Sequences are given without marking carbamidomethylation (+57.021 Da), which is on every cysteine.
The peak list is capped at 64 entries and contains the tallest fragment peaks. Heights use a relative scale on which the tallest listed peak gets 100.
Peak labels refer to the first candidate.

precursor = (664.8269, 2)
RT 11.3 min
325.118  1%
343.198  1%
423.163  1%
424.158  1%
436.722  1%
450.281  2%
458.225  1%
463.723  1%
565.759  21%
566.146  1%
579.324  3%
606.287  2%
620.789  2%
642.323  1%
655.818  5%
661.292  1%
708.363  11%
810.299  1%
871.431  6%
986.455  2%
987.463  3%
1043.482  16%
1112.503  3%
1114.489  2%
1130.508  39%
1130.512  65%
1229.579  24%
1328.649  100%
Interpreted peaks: 1328.65 p, 1130.51 y9, 1229.58 y10, 565.76 y9 2+, 1043.48 y8, 708.36 y5, 871.43 y6, 655.82 p-H2O 2+, 579.32 y4, 1112.50 y9-H2O, 450.28 y3, 986.46 y7, 606.29 y10-H2O 2+, 458.23 b5, 343.20 b4
Peptide: VVSGDYEEFKR
ID confidence: 99%
Other possibilities: n/a
Modifications: none | Chemical formula: C59H89N15O20 | Precursor mass error: -1.2 ppm | Intensity explained: 82% | Bonds covered: 8 of 10 | Neutral mass: 1327.639 Da | Order taken from the database: F9-R11

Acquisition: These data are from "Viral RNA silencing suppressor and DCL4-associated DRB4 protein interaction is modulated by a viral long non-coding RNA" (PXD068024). Sample from Nicotiana benthamiana. Sample conditions: material: leaf; treatment: TurboID-EYFP-p14 (bait); extract: streptavidin enrichment of biotinylated proteins; dose: 200 µM biotin; time: 40 h post-infiltration plus 6 h biotin; method: timsTOF Pro 2, DDA. Enzyme: trypsin.